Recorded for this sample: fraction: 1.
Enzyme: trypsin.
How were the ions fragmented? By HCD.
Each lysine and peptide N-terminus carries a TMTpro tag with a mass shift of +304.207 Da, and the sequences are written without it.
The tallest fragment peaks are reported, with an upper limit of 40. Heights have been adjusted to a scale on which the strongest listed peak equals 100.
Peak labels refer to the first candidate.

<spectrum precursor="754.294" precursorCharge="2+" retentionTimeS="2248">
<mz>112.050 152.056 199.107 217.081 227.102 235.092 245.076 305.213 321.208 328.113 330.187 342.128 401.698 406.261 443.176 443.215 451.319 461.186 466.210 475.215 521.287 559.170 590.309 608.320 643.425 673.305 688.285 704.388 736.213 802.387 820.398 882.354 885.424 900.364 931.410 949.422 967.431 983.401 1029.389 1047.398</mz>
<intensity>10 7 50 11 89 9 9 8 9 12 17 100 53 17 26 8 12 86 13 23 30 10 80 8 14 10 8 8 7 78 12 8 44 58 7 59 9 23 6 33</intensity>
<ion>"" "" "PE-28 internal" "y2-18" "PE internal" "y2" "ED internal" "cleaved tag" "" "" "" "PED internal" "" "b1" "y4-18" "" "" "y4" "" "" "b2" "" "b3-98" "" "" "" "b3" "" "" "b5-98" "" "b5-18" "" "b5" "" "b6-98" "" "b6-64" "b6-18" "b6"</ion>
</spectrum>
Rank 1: TDS[Phospho]PDM[Oxidation]PEDT
Reliability: near certain, 98%
Elemental formula: C51[13C]7H92N11[15N]2O29PS
Calculated mass: 1506.5758 Da
Intensity explained: 73%
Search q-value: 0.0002
Neutral mass: 1506.573 Da